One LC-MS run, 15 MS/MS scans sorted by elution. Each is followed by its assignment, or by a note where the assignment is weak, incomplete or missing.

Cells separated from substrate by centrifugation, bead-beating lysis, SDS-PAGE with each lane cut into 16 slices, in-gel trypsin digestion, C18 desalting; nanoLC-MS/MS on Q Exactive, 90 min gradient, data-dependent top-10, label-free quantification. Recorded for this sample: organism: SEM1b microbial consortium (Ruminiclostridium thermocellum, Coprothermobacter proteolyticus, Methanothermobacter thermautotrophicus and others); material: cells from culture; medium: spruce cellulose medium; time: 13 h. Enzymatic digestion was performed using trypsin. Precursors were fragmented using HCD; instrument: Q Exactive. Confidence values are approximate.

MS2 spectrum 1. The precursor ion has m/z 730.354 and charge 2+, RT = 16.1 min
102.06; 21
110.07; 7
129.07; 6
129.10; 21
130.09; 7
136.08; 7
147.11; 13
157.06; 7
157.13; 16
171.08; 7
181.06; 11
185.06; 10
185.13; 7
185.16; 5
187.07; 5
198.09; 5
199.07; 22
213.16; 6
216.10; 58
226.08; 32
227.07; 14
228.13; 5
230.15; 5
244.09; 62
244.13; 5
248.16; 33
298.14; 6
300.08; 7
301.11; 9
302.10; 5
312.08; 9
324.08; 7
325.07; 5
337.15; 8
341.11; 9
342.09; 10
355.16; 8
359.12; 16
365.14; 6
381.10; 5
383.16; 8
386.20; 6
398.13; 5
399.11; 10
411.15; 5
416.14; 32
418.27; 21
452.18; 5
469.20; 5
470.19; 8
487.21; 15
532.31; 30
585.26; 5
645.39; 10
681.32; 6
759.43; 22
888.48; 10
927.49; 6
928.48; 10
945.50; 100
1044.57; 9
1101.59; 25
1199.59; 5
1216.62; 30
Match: NEDGVGENINGITK
Match probability: 99%
Modifications: none
Bond coverage: 11 of 13
Source protein: Uncharacterized protein (COPRO5265_0750, B5Y8K1)
Protein's organism: Coprothermobacter proteolyticus
Annotation: 945.50 y9; 244.09 b2; 216.10 a2; 248.16 y2; 416.14 b4; 226.08 b2-H2O; 532.31 y5; 1216.62 y12; 1101.59 y11; 759.43 y7; 418.27 y4; 129.10 y1-H2O; 102.06 immonium E; 359.12 b3; 227.07 b2-NH3; 147.11 y1; 645.39 y6; 928.48 y9-NH3; 888.48 y8; 342.09 b3-NH3; 399.11 b4-NH3; 341.11 b3-H2O; 301.11 int. GEN; 1044.57 y10; 130.09 y1-NH3; 927.49 y9-H2O; 386.20 int. NGIT; 230.15 y2-H2O; 398.13 b4-H2O; 1199.59 y12-NH3; 187.07 int. GE; 228.13 int. NI; 302.10 int. EDG

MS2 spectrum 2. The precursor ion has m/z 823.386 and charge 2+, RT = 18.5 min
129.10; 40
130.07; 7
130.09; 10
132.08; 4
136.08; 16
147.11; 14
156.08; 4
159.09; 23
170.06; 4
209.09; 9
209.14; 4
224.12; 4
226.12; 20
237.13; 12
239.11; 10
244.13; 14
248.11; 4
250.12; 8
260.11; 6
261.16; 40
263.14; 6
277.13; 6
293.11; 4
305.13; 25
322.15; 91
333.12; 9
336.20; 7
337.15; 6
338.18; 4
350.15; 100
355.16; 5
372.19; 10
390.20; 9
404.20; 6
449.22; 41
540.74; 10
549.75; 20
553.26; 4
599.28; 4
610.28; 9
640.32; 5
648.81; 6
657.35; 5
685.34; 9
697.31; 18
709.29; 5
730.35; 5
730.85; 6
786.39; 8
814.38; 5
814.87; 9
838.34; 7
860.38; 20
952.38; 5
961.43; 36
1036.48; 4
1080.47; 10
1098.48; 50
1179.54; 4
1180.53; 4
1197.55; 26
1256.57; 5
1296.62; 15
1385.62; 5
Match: WYVVHTYSGYENK
Match probability: 99%
Modifications: none
Bond coverage: 12 of 12
Annotation: 350.15 b2; 322.15 a2; 1098.48 y9; 449.22 b3; 129.10 y1-H2O; 261.16 y2; 961.43 y8; 1197.55 y10; 159.09 immonium W; 860.38 y7; 549.75 y9++; 697.31 y6; 136.08 immonium Y; 1296.62 y11; 147.11 y1; 244.13 y2-NH3; 237.13 int. VH; 372.19 y3-H2O; 540.74 y9-H2O++; 239.11 int. HT; 1080.47 y9-H2O; 130.09 y1-NH3; 685.34 b5; 814.87 prec-NH3++; 390.20 y3; 610.28 y5; 786.39 b6; 336.20 int. VVH; 263.14 int. YV; 648.81 y11++; 730.85 y12++ 13C; 814.38 prec-H2O++; 1385.62 b11; 657.35 a5; 1256.57 b10; 730.35 y12++; 1180.53 y10-NH3; 599.28 y10++; 1036.48 b8; 338.18 int. VHT; 553.26 y4; 293.11 int. YE; 1179.54 y10-H2O; 209.14 int. VH-CO

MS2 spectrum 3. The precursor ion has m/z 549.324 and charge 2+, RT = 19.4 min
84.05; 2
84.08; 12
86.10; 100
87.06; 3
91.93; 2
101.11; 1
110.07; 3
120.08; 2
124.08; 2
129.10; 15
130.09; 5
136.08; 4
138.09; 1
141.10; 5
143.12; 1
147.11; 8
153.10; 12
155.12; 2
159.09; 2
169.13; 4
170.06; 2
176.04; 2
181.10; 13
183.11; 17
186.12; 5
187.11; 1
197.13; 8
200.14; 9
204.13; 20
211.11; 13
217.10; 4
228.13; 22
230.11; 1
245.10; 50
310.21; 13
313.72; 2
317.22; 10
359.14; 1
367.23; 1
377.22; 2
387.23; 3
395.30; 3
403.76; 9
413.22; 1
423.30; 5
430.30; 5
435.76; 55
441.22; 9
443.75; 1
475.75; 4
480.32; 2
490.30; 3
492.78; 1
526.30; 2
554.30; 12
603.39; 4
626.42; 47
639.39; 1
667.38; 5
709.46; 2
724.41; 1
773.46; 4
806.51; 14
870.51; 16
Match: INPM[+15.9949]PVIIGK
Match probability: 99%
Modifications: oxidation on M4
Bond coverage: 8 of 9
Source protein: Indolepyruvate ferredoxin oxidoreductase subunit beta (Cthe_0614, A3DD20)
Protein's organism: Acetivibrio thermocellus
Annotation: 86.10 immonium L/I; 435.76 y8++; 245.10 int. PM[+15.9949]; 626.42 y6; 228.13 b2; 204.13 y2; 870.51 y8; 129.10 y1-H2O; 806.51 y8-CH4SO; 310.21 int. PVI; 211.11 b2-NH3; 84.08 immonium K-NH3; 554.30 int. PM[+15.9949]PVI; 317.22 y3; 403.76 y8-CH4SO++; 441.22 int. PM[+15.9949]PV; 200.14 a2; 147.11 y1; 197.13 int. PV; 186.12 y2-H2O; 130.09 y1-NH3; 423.30 int. PVII; 430.30 y4; 667.38 int. PM[+15.9949]PVII; 217.10 int. PM[+15.9949]-CO; 773.46 y7; 169.13 int. PV-CO; 387.23 y7++; 87.06 immonium N; 313.72 y6++; 709.46 y7-CH4SO; 480.32 int. PVIIG; 492.78 y9++; 359.14 int. NPM[+15.9949]; 187.11 y2-NH3; 101.11 immonium K

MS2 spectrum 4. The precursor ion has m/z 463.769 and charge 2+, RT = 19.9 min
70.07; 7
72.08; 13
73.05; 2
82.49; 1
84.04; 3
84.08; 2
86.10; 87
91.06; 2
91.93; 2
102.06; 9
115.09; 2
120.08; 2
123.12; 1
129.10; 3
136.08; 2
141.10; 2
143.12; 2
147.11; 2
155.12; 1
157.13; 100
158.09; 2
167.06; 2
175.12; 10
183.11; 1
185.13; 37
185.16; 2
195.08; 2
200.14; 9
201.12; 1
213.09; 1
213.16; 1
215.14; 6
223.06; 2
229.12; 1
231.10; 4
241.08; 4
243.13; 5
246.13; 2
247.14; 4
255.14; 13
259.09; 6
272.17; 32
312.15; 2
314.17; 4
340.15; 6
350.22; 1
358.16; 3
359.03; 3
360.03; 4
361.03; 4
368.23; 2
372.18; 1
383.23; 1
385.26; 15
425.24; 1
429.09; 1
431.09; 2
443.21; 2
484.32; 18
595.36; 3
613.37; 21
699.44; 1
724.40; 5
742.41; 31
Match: ALEEVLPR
Match probability: 99%
Modifications: none
Bond coverage: 6 of 7
Source protein: Indolepyruvate oxidoreductase subunit IorB (IOR)(Indolepyruvate ferredoxin oxidoreductase subunit beta) (COPRO5265_1172, B5Y9N3)
Protein's organism: Coprothermobacter proteolyticus
Annotation: 157.13 a2; 86.10 immonium L/I; 185.13 b2; 272.17 y2; 742.41 y6; 613.37 y5; 484.32 y4; 385.26 y3; 72.08 immonium V; 255.14 y2-NH3; 175.12 y1; 102.06 immonium E; 70.07 immonium P; 259.09 int. EE; 215.14 int. LE-CO; 340.15 int. EEV-H2O; 243.13 int. LE; 724.40 y6-H2O; 241.08 int. EE-H2O; 231.10 int. EE-CO; 314.17 b3; 84.04 immonium E-H2O; 595.36 y5-H2O; 358.16 int. EEV; 368.23 y3-NH3; 158.09 y1-NH3; 443.21 b4; 185.16 int. VL-CO; 229.12 int. EV; 213.16 int. VL; 201.12 int. EV-CO; 372.18 int. LEE

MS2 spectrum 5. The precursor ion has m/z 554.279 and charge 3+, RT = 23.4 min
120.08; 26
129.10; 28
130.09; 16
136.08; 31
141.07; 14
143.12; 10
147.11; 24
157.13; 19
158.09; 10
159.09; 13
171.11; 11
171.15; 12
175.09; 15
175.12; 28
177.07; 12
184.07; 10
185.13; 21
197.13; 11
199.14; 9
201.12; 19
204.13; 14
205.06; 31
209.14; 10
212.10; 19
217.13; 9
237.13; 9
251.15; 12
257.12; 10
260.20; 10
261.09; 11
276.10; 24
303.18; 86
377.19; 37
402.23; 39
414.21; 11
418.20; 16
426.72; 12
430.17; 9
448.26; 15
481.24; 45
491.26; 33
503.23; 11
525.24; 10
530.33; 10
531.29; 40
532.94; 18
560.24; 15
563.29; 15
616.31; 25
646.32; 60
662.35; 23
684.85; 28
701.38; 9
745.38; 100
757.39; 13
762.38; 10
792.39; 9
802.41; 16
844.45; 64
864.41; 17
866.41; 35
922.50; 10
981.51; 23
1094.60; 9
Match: M[+15.9949]GAQYLHVVDLDGAR
Match probability: 90%
Modifications: oxidation on M1
Bond coverage: 12 of 14
Source protein: 1-(5-phosphoribosyl)-5-[(5-phosphoribosylamino)methylideneamino] imidazole-4-carboxamide isomerase (hisA, A3DJF6)
Protein's organism: Acetivibrio thermocellus
Annotation: 745.38 y7; 303.18 y3; 844.45 y8; 646.32 y6; 531.29 y5; 491.26 y9++; 205.06 b2; 136.08 immonium Y; 175.12 y1; 684.85 y12-NH3++; 616.31 b6-CH4SO; 276.10 b3; 981.51 y9; 212.10 b3-CH4SO; 532.94 prec-CH4SO+++; 418.20 y4; 141.07 b2-CH4SO; 757.39 y14++; 251.15 int. LH; 171.15 int. VV-CO; 177.07 a2; 414.21 y8-NH3++; 503.23 b5-CH4SO; 209.14 int. HV-CO; 257.12 int. GAQ; 158.09 y1-NH3; 237.13 int. HV; 1094.60 y10; 199.14 int. VV
Probably co-isolated: AGLGM[+15.9949]VDGMLK [z=2] - 147.11 y1; 260.20 y2; 448.26 y4; 563.29 y5; 662.35 y6; 866.41 y8

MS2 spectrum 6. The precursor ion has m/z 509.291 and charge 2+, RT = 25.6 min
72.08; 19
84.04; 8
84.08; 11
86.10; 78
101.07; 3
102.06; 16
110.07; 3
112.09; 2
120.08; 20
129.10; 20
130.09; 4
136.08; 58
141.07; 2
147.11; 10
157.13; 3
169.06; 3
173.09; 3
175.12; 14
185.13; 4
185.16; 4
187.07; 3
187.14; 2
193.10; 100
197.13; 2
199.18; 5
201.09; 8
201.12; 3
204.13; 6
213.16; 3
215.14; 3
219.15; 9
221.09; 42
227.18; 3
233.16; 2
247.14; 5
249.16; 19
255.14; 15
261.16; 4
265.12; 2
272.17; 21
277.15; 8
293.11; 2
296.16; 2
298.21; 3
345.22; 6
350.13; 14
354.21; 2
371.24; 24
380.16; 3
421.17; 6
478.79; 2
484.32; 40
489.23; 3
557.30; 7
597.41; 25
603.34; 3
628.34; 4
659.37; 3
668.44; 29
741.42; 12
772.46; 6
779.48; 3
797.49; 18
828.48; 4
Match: LYLTHKDK
Match probability: 75%
Annotation: 86.10 immonium L/I; 136.08 immonium Y; 129.10 y1-H2O; 249.16 a2; 255.14 y4-H2O++; 741.42 y6; 84.08 immonium K-NH3; 147.11 y1; 277.15 b2; 628.34 b5; 130.09 y1-NH3; 110.07 immonium H

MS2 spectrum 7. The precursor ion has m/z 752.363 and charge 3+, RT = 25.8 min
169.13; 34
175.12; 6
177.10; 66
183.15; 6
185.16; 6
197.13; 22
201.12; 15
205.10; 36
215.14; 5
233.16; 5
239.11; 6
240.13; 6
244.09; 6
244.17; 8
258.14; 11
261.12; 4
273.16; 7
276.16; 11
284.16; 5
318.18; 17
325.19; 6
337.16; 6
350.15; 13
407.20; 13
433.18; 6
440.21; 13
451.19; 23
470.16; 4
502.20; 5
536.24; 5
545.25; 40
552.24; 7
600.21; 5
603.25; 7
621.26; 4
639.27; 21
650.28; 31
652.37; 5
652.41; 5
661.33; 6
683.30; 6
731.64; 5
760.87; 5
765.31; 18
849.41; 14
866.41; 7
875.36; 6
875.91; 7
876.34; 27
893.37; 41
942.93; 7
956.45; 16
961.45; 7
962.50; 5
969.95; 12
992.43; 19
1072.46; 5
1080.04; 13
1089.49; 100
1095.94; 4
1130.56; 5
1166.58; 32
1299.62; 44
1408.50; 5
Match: GFISTPDHTPIPVQDNEMEK
Match probability: 99%
Modifications: none
Bond coverage: 11 of 19
Source protein: Transcription termination/antitermination protein NusG (nusG, B5Y935)
Protein's organism: Coprothermobacter proteolyticus
Annotation: 1089.49 y9; 177.10 a2; 1299.62 y11; 893.37 y7; 545.25 y9++; 205.10 b2; 169.13 int. PV-CO; 1166.58 b11; 650.28 y5; 876.34 y7-NH3; 451.19 int. TPDH; 197.13 int. PV; 992.43 y8; 765.31 y6; 318.18 b3; 956.45 b9; 201.12 int. IS; 350.15 int. PDH; 407.20 y3; 440.21 int. PVQD; 276.16 y2; 258.14 y2-H2O; 866.41 y15-H2O++; 661.33 int. PDHTPI; 325.19 int. PVQ; 244.09 int. QD; 875.36 y7-H2O; 239.11 int. HT; 683.30 int. PVQDNE; 536.24 y4; 1072.46 y9-NH3

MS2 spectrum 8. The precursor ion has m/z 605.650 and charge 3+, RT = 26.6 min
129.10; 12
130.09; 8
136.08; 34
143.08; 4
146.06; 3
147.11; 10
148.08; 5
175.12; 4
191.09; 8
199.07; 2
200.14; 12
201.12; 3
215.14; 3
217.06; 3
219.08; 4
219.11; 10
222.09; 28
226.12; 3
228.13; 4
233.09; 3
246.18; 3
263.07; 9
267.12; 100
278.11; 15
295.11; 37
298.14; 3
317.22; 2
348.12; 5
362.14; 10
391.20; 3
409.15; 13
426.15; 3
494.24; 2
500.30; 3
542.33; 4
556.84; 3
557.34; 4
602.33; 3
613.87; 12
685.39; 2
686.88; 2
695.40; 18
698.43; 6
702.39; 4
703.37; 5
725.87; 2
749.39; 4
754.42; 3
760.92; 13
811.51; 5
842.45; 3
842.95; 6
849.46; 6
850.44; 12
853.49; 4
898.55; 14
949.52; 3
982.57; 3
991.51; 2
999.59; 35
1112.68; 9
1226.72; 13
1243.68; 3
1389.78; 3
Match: MYMYNITSIRPQAVK
Match probability: 99%
Modifications: none
Bond coverage: 13 of 14
Source protein: Phosphate transport regulator (Cthe_3001, A3DJR8)
Protein's organism: Acetivibrio thermocellus
Annotation: 267.12 a2; 295.11 b2; 999.59 y9; 136.08 immonium Y; 695.40 y12++; 278.11 int. YN; 898.55 y8; 409.15 int. MYN; 760.92 y13++; 1226.72 y11; 129.10 y1-H2O; 613.87 y11++; 200.14 int. NI-CO; 147.11 y1; 1112.68 y10; 130.09 y1-NH3; 698.43 y6; 842.95 y14++ 13C; 811.51 y7; 228.13 int. NI; 542.33 y5; 557.34 y10++ 13C; 246.18 y2; 556.84 y10++; 1389.78 y12; 842.45 y14++; 500.30 y9++; 201.12 int. SI; 215.14 int. IT; 226.12 int. PQ; 426.15 b3; 391.20 int. YNI; 982.57 y9-NH3; 317.22 y3; 686.88 y12-NH3++

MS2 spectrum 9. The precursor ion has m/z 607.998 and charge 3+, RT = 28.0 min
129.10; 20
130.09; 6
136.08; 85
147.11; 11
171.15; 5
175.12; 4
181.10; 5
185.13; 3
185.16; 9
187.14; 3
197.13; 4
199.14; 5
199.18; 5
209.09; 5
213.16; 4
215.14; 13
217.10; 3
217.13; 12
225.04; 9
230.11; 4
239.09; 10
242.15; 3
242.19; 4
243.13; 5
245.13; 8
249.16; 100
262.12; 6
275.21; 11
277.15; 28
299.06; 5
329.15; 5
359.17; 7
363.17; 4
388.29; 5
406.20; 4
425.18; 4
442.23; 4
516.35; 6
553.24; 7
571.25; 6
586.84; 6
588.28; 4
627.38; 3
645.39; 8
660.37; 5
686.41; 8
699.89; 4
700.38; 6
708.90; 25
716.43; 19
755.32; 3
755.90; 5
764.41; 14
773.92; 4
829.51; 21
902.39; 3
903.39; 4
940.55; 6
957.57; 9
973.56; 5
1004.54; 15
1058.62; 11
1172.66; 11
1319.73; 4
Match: YIEPFNTQLAEQLKK
Match probability: 99%
Modifications: none
Bond coverage: 13 of 14
Source protein: Uncharacterized protein (Cthe_2048, A3DH26)
Protein's organism: Acetivibrio thermocellus
Annotation: 249.16 a2; 136.08 immonium Y; 277.15 b2; 708.90 y12++; 829.51 y7; 129.10 y1-H2O; 716.43 y6; 764.41 y13-H2O++; 215.14 int. IE-CO; 217.13 int. PF-CO; 147.11 y1; 1058.62 y9; 1172.66 y10; 275.21 y2; 957.57 y8; 645.39 y5; 245.13 int. PF; 359.17 int. PFN; 130.09 y1-NH3; 516.35 y4; 700.38 y12-NH3++; 586.84 y10++; 940.55 y8-NH3; 262.12 int. FN; 660.37 y11++; 243.13 int. IE; 388.29 y3; 329.15 int. AEQ; 242.19 int. LK; 230.11 int. TQ; 363.17 int. FNT; 406.20 b3; 442.23 int. QLAE; 588.28 int. PFNTQ; 699.89 y12-H2O++; 1319.73 y11; 627.38 y5-H2O; 185.13 int. LA; 242.15 int. QL

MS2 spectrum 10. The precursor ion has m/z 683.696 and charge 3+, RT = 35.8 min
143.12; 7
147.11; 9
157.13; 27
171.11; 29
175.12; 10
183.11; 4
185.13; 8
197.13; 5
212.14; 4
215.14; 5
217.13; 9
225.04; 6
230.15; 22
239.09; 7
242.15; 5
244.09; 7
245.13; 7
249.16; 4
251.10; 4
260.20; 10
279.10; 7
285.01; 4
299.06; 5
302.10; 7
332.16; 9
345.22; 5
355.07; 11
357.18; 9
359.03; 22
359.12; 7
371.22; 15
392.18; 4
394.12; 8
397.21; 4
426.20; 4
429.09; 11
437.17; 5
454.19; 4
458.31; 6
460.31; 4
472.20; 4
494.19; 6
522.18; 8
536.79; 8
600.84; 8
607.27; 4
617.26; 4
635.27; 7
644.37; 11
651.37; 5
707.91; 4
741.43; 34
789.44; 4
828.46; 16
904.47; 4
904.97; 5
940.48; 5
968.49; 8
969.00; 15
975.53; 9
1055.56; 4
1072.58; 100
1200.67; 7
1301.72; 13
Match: LGADDYITKPFSPGELVAR
Match probability: 99%
Modifications: none
Bond coverage: 16 of 18
Source protein: Stage 0 sporulation protein A homolog (Cthe_3069, A3DJY6)
Protein's organism: Acetivibrio thermocellus
Annotation: 1072.58 y10; 741.43 y7; 171.11 b2; 230.15 int. TK; 828.46 y8; 371.22 y7++; 969.00 y18++ 13C; 1301.72 y12; 644.37 y6; 175.12 y1; 332.16 int. PFS; 357.18 b4; 975.53 y9; 217.13 int. PF-CO; 600.84 y11++; 394.12 int. DDY; 968.49 y18++; 536.79 y10++; 245.13 int. PF; 302.10 int. ADD; 279.10 int. DY; 143.12 a2; 635.27 b6; 359.12 int. GADD; 1200.67 y11; 244.09 int. GAD; 458.31 y4; 345.22 y3; 242.15 b3; 651.37 y12++; 197.13 int. IT-H2O; 215.14 int. IT; 904.97 y16++ 13C; 472.20 b5; 454.19 b5-H2O; 707.91 y13++; 212.14 int. TK-H2O; 789.44 y14++; 617.26 b6-H2O; 251.10 int. DY-CO; 397.21 int. PGEL; 607.27 a6; 1055.56 y10-NH3; 392.18 int. DYI; 904.47 y16++

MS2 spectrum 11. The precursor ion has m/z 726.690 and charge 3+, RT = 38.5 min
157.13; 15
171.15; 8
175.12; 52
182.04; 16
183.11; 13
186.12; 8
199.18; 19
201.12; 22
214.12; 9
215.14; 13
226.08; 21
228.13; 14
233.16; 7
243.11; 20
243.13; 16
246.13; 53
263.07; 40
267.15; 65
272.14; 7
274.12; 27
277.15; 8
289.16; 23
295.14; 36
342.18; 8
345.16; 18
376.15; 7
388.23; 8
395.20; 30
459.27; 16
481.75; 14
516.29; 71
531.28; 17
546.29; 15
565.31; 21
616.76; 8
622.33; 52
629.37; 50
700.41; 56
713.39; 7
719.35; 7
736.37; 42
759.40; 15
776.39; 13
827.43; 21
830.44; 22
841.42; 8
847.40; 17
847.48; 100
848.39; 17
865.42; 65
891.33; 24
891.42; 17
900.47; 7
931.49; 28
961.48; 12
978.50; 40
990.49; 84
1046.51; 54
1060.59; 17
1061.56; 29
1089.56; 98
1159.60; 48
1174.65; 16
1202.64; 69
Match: C[+57.0215]IAEC[+57.0215]QEVQNVFAIGAVNR
Match probability: 99%
Modifications: carbamidomethylation on C1 and carbamidomethylation on C5
Bond coverage: 12 of 18
Source protein: Hydrogenase (COPRO5265_0181, B5Y704)
Protein's organism: Coprothermobacter proteolyticus
Annotation: 847.48 y8; 516.29 y5; 700.41 y7; 246.13 a2; 175.12 y1; 629.37 y6; 274.12 b2; 891.33 b7; 289.16 y2; 345.16 b3; 1060.59 y10; 459.27 y4; 228.13 int. GAV; 342.18 int. VQN; 388.23 y3; 272.14 y2-NH3

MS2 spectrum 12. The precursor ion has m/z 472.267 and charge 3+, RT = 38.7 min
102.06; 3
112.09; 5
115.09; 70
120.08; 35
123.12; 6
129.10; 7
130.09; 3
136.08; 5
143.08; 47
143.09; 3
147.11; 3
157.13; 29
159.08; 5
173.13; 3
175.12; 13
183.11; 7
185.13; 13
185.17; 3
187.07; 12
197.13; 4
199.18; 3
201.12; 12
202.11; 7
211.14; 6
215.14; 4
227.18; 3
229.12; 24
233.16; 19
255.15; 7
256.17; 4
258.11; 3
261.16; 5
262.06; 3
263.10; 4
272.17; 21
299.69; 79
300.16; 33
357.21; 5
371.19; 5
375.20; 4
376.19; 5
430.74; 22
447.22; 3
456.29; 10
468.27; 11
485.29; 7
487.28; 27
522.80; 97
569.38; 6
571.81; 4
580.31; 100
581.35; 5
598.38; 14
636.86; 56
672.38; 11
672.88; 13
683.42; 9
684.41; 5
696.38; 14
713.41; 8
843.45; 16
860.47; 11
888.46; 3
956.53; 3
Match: AALDALFDLGRPR
Match probability: 99%
Modifications: none
Bond coverage: 11 of 12
Source protein: Bifunctional protein PyrR (pyrR, B5YA16)
Protein's organism: Coprothermobacter proteolyticus
Annotation: 580.31 y10++; 522.80 y9++; 299.69 y5++; 115.09 a2; 636.86 y11++; 143.08 b2; 120.08 immonium F; 300.16 int. ALD; 157.13 int. AL-CO; 487.28 y8++; 229.12 int. LD; 430.74 y7++; 272.17 y2; 233.16 int. LF-CO; 843.45 y7-NH3; 598.38 y5; 696.38 y6-NH3; 185.13 int. AL; 672.88 y12++ 13C; 175.12 y1; 187.07 int. DA; 201.12 int. LD-CO; 860.47 y7; 672.38 y12++; 468.27 y4-NH3; 713.41 y6; 255.15 y2-NH3; 485.29 y4; 112.09 immonium R-NH3; 159.08 int. DA-CO; 371.19 b4; 261.16 int. LF; 357.21 y6++; 376.19 int. LFD; 581.35 y5-NH3; 263.10 int. FD; 256.17 b3; 447.22 int. DALF; 956.53 y8-NH3

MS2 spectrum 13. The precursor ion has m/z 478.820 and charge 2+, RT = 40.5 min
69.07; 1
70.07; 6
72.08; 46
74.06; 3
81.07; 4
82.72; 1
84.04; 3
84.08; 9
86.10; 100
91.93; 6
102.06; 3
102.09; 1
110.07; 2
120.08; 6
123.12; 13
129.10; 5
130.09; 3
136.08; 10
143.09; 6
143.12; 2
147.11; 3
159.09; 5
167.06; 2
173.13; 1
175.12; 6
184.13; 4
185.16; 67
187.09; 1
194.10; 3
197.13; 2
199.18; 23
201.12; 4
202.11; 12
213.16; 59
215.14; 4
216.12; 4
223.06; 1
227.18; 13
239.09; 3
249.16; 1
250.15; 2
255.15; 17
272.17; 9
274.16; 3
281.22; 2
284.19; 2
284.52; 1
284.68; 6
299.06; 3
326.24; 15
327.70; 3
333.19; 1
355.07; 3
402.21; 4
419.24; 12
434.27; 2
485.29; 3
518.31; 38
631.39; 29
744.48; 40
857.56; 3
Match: VLLIVFPR
Match probability: 99%
Modifications: none
Bond coverage: 7 of 7
Source protein: Glycosyltransferase (COPRO5265_0747, B5Y8J8)
Protein's organism: Coprothermobacter proteolyticus
Annotation: 86.10 immonium L/I; 185.16 a2; 213.16 b2; 72.08 immonium V; 744.48 y6; 518.31 y4; 631.39 y5; 199.18 int. LL-CO; 255.15 y2-NH3; 326.24 b3; 227.18 int. LL; 419.24 y3; 272.17 y2; 70.07 immonium P; 120.08 immonium F; 175.12 y1; 402.21 y3-NH3; 857.56 y7

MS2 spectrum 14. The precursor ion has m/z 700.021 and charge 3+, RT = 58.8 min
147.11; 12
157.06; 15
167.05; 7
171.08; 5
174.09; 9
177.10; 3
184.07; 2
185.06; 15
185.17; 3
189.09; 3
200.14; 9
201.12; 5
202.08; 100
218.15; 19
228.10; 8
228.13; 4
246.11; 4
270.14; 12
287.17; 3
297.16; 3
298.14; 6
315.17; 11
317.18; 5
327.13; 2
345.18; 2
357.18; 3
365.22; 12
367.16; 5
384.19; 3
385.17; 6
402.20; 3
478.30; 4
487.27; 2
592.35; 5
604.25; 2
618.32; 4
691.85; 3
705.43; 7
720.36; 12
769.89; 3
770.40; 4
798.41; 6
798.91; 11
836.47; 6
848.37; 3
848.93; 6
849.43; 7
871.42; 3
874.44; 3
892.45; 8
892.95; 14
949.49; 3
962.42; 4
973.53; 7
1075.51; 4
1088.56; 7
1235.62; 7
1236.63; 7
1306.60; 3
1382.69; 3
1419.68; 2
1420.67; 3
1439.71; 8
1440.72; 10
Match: SNISTGVGFFDHMLNLFAK
Match probability: 99%
Modifications: none
Bond coverage: 17 of 18
Source protein: Imidazoleglycerol-phosphate dehydratase (hisB, A3DJF3)
Protein's organism: Acetivibrio thermocellus
Annotation: 202.08 b2; 218.15 y2; 185.06 b2-NH3; 892.95 y16++ 13C; 365.22 y3; 147.11 y1; 720.36 y12++; 315.17 b3; 798.91 y14++ 13C; 1440.72 y12 13C; 200.14 y2-H2O; 174.09 a2; 228.10 int. STG-H2O; 892.45 y16++; 1439.71 y12; 1236.63 y10 13C; 705.43 y6; 1235.62 y10; 973.53 y8; 849.43 y15++ 13C; 1088.56 y9; 798.41 y14++; 836.47 y7; 298.14 b3-NH3; 385.17 b4-NH3; 848.93 y15++; 592.35 y5; 201.12 y2-NH3; 171.08 int. ST-H2O; 246.11 int. STG; 478.30 y4; 770.40 y13++ 13C; 618.32 y10++; 228.13 int. NI; 769.89 y13++; 287.17 a3; 297.16 b3-H2O; 189.09 int. ST; 691.85 y11++; 384.19 b4-H2O; 402.20 b4; 1382.69 y11; 345.18 int. STGV; 487.27 y8++; 184.07 b2-H2O

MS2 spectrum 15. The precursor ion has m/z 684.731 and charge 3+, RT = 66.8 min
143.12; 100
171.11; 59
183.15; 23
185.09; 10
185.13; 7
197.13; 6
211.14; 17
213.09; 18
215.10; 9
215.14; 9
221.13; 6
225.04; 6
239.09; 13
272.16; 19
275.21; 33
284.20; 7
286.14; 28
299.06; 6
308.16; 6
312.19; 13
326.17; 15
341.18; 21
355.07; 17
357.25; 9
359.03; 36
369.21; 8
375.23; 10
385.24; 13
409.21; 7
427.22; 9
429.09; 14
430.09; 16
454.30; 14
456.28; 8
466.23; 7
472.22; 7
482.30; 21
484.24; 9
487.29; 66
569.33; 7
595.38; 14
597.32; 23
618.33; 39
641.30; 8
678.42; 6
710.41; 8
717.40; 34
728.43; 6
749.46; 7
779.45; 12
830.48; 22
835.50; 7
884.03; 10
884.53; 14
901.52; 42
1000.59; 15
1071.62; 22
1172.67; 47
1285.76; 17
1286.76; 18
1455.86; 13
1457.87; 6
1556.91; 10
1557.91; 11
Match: AVDPLTGLITAVALVMPDKK
Match probability: 99%
Modifications: none
Bond coverage: 15 of 19
Source protein: Hdig domain protein (COPRO5265_1124, B5Y9I6)
Protein's organism: Coprothermobacter proteolyticus
Annotation: 143.12 a2; 487.29 y4; 171.11 b2; 1172.67 y11; 901.52 y8; 618.33 y5; 717.40 y6; 275.21 y2; 286.14 b3; 597.32 b6; 183.15 int. PL-CO; 1071.62 y10; 830.48 y7; 341.18 int. PDK; 482.30 int. PLTGL; 272.16 int. LTG; 1286.76 y12 13C; 213.09 int. DP; 211.14 int. PL; 1285.76 y12; 1000.59 y9; 326.17 int. DPL; 595.38 int. PLTGLI; 884.53 y17++ 13C; 312.19 int. PLT; 385.24 int. LTGL; 1455.86 y14; 1557.91 y15 13C; 185.09 int. DP-CO; 884.03 y17++; 1556.91 y15; 427.22 int. DPLT; 215.14 int. LT; 215.10 int. VD; 369.21 int. PLTG; 472.22 int. MPDK; 284.20 int. GLI; 835.50 y16++; 569.33 a6; 185.13 int. AL; 728.43 y14++; 197.13 int. LT-H2O